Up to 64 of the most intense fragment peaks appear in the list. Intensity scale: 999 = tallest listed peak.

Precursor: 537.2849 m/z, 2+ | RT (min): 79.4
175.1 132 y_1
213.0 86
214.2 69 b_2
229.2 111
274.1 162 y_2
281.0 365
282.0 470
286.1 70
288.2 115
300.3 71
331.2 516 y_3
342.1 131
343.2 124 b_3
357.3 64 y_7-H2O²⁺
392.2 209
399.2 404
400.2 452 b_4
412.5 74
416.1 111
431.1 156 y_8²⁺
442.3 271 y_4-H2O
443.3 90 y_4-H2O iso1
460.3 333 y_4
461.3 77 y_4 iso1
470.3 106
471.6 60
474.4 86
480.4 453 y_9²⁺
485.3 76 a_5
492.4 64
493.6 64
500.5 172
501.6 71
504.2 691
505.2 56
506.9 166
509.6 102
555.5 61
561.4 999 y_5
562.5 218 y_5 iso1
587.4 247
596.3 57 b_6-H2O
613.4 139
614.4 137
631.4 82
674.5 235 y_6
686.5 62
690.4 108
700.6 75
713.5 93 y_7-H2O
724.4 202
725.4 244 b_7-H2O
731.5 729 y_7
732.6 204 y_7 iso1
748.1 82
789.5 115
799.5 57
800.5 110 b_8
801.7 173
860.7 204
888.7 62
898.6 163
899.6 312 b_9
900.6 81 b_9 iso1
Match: [Carbamyl]-AVEGITEGVR
Confidence in the match: fairly confident, 90%
Modifications: carbamylation on the N-terminus
Elemental formula: C44H76N14O17
Calculated monoisotopic mass: 1072.5513 Da
Precursor error: +3.7 ppm
Cleavages seen: 9 of 9
Stretches of unproven order: none

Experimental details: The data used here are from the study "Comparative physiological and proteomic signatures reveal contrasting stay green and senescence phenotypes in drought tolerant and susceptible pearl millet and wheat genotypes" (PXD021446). Species listed for the study: Triticum aestivum and [Pennisetum] glaucum subsp. monodii. Experimental condition: extract: total protein, SDS-PAGE pre-fractionated, in-gel tryptic digest. Peptides were produced with trypsin as the protease. Tandem mass spectra were obtained on LTQ Orbitrap Elite by means of CID fragmentation. Fragment masses are of low resolution, good to about 0.5 m/z.